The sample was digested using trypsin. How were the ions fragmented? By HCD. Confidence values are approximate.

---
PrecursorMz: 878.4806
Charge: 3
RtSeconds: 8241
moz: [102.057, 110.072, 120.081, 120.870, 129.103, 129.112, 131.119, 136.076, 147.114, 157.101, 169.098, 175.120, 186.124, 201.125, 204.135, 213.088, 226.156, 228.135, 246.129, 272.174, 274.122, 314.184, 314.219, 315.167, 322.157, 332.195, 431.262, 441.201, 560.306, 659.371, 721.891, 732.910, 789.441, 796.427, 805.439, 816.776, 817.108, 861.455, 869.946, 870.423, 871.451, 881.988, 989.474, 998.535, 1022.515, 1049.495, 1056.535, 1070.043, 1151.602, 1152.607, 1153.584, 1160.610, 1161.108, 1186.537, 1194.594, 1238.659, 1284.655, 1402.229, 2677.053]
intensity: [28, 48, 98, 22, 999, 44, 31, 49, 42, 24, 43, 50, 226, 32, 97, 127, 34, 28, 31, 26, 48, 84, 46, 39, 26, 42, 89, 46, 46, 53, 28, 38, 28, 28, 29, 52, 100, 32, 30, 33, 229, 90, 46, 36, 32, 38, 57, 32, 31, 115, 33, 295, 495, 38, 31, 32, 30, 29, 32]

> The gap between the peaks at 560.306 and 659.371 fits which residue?
A residue mass of 99.068, that of valine (V), matches the observed gap of 99.065.

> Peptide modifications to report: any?
No, none to report.

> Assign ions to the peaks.
| m/z | ion |
|---|---|
| 102.06 | Imm-E |
| 129.10 | y1-H2O |
| 147.11 | y1 |
| 169.10 | b2-NH3 |
| 186.12 | b2 |
| 204.14 | y2 |
| 314.18 | y3-H2O |
| 314.22 | b3 |
| 315.17 | y3-NH3 |
| 332.20 | y3 |
| 431.26 | y4 |
| 441.20 | int(PDID) |
| 560.31 | y5 |
| 659.37 | y6 |
| 732.91 | b14 2+ |
| 789.44 | b15 2+ |
| 796.43 | y15-NH3 2+ |
| 816.78 | y23 3+ |
| 817.11 | y23 3+ iso1 |
| 871.45 | y8 |
| 881.99 | b17 2+ |
| 1056.54 | y10 |
| 1151.60 | b22 2+ |
| 1152.61 | y11-NH3 |
| 1160.61 | y22 2+ |
| 1161.11 | y22 2+ iso1 |
| 1284.66 | y12 |

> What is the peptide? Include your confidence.
- GKKPDIDITGPKVDINAPDVEVQGK | 0.99